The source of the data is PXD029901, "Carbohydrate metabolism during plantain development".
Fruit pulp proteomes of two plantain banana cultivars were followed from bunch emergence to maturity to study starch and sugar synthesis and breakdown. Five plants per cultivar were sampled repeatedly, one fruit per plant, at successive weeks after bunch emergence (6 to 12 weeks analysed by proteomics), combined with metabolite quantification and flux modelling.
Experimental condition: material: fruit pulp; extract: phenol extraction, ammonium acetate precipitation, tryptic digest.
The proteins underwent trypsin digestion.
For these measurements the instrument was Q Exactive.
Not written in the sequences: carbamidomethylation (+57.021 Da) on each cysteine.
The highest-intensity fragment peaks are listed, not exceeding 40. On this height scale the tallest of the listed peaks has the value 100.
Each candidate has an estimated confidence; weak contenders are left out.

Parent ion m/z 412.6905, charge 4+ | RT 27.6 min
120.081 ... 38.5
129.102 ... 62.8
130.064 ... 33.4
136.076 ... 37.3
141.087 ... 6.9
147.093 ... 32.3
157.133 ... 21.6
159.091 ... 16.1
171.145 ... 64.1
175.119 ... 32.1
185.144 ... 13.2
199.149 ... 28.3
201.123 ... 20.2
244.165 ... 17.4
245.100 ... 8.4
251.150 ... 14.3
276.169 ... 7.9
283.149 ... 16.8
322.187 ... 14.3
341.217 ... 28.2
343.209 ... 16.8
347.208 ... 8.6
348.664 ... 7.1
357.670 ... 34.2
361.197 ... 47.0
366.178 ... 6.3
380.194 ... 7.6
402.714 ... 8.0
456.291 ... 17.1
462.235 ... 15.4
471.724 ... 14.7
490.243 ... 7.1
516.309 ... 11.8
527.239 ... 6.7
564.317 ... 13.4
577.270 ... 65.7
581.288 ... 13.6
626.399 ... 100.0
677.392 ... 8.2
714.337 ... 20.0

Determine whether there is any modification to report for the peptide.
Modifications to report: none.

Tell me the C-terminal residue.
The residue is arginine (R).

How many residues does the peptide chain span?
Number of residues: 13.

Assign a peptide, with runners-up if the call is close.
{"KFADDEDLHSEWR": 0.99}

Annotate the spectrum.
120.081 is immonium F; 159.091 is immonium W; 175.119 is y1+; 276.169 is b2+; 347.208 is b3+; 348.664 is y5-H2O++; 357.670 is y5++; 361.197 is y2+; 366.178 is int. DLH; 462.235 is b4+; 471.724 is y7++; 490.243 is y3+; 527.239 is b9-H2O++; 577.270 is b5+; 714.337 is y5+

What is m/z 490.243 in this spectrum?
The ion y3+ accounts for m/z 490.243: the last 3 residues (EWR), charge 1+.

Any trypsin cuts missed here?
1, on the C-terminal side of K1.